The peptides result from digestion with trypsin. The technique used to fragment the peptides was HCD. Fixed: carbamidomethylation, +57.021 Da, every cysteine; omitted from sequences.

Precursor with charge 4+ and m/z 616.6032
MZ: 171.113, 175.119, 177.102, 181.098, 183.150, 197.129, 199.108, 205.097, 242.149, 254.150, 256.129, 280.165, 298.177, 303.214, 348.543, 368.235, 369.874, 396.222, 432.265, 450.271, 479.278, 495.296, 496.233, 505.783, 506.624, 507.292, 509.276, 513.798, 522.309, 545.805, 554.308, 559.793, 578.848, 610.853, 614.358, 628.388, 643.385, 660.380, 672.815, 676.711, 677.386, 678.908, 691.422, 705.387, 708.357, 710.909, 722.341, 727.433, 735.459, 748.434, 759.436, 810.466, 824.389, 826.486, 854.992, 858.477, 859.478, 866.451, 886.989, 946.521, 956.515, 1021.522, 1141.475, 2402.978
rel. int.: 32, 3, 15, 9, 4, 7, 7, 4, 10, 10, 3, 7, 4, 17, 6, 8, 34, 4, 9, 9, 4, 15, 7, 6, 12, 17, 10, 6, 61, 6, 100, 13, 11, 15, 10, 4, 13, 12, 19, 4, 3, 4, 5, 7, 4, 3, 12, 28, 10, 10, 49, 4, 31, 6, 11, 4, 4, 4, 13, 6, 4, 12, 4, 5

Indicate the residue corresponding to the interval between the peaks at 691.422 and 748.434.
That is a gap of 57.012, so it matches glycine (G) (residue mass 57.021).

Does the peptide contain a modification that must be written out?
Yes. Reportable: oxidation on M17 and methylation on R23.

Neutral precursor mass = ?
By the relation M = (m/z − 1.00728) × 4, M is 2462.384 Da.

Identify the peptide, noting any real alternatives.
{"VAAPVGPVGPTPTVLPM(+15.99)GAPVPR(+14.02)PR": "very likely, 95%"}

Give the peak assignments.
b2 171.113, y1 175.119, int PT-18 181.098, int PV 197.129, int PT 199.108, b3 242.149, int PVG 254.150, int GPT 256.129, int PTV-18 280.165, int PTV 298.177, y6^2 368.235, y10^3 369.874, y8^2 432.265, int PVGPV 450.271, b6 495.296, y9^2 505.783, y14^3 506.624, int PVGPVG 507.292, y4-17 522.309, y10^2 554.308, y11-64^2 578.848, y11^2 610.853, y12-64^2 628.388, y12^2 660.380, y13-64^2 678.908, b8 691.422, y13^2 710.909, y14-64^2 727.433, y6 735.459, b9 748.434, y14^2 759.436, y16-64^2 826.486, y17-64^2 854.992, y16^2 858.477, y17^2 886.989, b11 946.521